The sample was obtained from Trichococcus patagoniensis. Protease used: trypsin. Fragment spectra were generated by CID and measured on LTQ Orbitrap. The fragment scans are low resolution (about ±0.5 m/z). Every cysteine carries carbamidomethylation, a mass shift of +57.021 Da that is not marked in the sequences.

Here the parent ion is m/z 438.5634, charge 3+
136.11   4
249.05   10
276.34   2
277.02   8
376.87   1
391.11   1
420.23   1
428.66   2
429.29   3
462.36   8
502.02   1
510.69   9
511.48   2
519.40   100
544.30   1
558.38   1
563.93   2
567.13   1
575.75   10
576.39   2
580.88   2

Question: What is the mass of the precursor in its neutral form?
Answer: 1312.668 Da, where the mass equals 3 times (m/z − 1.00728).

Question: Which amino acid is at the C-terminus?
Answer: Residue: arginine (R).

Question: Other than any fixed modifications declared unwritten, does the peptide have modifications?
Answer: Negative.

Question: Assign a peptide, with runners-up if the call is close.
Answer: YLNGNAHQLQR
P(correct): 0.99

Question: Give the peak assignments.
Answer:
a2 249.05
b2 277.02
y8^2+ 462.36
y9-NH3^2+ or y9-H2O^2+ 510.69
y9^2+ 519.40
y10^2+ 575.75

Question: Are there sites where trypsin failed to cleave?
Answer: None present.

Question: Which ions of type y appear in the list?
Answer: y8, y9 and y10.